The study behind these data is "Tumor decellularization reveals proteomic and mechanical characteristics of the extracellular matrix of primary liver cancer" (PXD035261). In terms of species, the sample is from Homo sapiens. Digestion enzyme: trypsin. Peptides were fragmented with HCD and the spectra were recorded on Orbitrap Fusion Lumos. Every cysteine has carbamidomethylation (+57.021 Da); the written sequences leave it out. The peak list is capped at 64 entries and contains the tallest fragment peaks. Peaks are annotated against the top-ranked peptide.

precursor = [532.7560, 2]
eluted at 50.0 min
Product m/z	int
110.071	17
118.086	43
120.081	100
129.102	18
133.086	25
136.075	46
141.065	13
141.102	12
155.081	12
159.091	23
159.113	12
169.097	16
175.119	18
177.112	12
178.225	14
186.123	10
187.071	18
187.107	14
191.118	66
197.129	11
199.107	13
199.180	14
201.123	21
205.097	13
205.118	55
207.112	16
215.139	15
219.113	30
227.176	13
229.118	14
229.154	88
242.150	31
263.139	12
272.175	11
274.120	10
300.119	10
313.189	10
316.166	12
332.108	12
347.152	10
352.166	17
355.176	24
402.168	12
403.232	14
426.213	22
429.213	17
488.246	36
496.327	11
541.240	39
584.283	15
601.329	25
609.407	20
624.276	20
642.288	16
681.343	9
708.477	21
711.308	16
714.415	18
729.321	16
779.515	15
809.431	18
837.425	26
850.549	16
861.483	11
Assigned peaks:
- y1, 118.086
- y2, 205.118
- b2, 219.113
- b3, 316.166
- y2-H2O, 187.107
- a2, 191.118
- internal PAW, 355.176
- internal PAWA, 426.213
- internal PAWAD, 541.240
- internal PAWADT, 642.288
- F immonium, 120.081
- W immonium, 159.091
Best match: AFPAWADTSV
Estimated confidence: 35%
Precursor neutral mass: 1063.497 Da